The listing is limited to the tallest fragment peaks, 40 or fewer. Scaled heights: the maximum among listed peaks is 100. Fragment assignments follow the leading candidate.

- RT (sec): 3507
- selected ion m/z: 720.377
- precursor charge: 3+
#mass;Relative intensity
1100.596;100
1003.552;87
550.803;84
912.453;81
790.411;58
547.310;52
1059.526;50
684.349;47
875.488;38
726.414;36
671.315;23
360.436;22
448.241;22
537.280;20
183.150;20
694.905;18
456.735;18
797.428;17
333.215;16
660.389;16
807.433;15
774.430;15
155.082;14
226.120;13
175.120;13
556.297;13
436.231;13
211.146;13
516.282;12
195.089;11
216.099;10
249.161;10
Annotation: 155.082 -> int(PG); 195.089 -> int(HG); 216.099 -> int(TN); 226.120 -> int(PGA); 333.215 -> y3; 436.231 -> b4; 448.241 -> y4; 456.735 -> b8++; 537.280 -> b5; 547.310 -> y5; 550.803 -> y11++; 660.389 -> y6; 684.349 -> b6; 774.430 -> y7; 797.428 -> b7; 875.488 -> y8; 912.453 -> b8; 1003.552 -> y10; 1059.526 -> b9; 1100.596 -> y11
Suggested sequence: LQHGTFIDFPGATNIVDSVK
ID confidence: 90%
Calculated mass: 2158.1059 Da; Intensity explained: 74%; Protein: Glutamate dehydrogenase, mitochondrial (gluD, Q54KB7); Species: Dictyostelium discoideum; Order not fixed by the main ion series: L1-G4, G11-A12, S18-K20

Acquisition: Source organism: Dictyostelium discoideum. Proteins were digested with trypsin. Which instrument and fragmentation? Q Exactive and HCD.